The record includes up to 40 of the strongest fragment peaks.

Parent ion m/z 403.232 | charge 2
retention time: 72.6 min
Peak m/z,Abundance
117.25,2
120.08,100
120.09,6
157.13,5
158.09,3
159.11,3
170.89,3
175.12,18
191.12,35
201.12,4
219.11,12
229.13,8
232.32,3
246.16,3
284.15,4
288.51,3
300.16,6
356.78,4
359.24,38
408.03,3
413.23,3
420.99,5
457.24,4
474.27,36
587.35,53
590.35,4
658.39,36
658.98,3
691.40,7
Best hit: FALDIAR
Probability correct: 98%
Chemical formula: C37H60N10O10
Intensity explained: 85%
Order not shown by the fragments: none
Annotated peaks: [(120.08, "imm(F)"), (587.35, "y5"), (359.24, "y3"), (474.27, "y4"), (658.39, "y6"), (191.12, "a2"), (175.12, "y1"), (219.11, "b2"), (229.13, "y2-NH3"), (300.16, "int(ALD)"), (457.24, "y4-NH3"), (246.16, "y2"), (158.09, "y1-NH3")]

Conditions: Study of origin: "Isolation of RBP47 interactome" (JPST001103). This sample is of Arabidopsis thaliana origin. Recorded for this sample: material: leaf; extract: anti-GFP immunoprecipitate, on-bead tryptic digest. The digesting enzyme was trypsin. Mass spectrometer: LTQ Orbitrap.